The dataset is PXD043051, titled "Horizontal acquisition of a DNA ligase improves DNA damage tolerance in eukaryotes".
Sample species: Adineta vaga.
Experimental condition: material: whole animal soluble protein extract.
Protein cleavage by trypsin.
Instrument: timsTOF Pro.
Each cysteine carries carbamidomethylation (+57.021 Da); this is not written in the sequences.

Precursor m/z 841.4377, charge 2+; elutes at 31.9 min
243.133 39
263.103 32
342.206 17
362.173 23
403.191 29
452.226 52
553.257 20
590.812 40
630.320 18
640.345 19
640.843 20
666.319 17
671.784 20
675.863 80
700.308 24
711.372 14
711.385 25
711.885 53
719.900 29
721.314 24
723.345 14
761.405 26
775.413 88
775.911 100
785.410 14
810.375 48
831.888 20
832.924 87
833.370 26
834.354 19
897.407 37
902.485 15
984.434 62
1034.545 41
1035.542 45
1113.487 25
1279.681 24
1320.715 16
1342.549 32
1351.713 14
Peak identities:
| m/z | ion |
|---|---|
| 263.103 | b2 |
| 362.173 | b3 |
| 403.191 | y4 |
| 590.812 | b11 2+ |
| 630.320 | y6 |
| 640.345 | b12 2+ |
| 640.843 | b12 2+ isotope |
| 675.863 | b13 2+ |
| 711.385 | b14 2+ |
| 775.413 | b15 2+ |
| 775.911 | b15 2+ isotope |
| 832.924 | precursor-NH3 2+ |
| 1034.545 | y10 |
| 1035.542 | b10-NH3 |
| 1279.681 | b12 |
| 1320.715 | y13 |
Best hit: DFVASKPAHVQVAAQN (99%)
Modifications: none; Formula: C74H116N22O23; Monoisotopic mass: 1680.8584 Da; Error: +1.5 ppm; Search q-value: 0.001; Precursor neutral mass: 1680.861 Da; Specificity: one end was not made by the enzyme; Residues the ladder does not order: D1-F2, A4-K6, P7-V10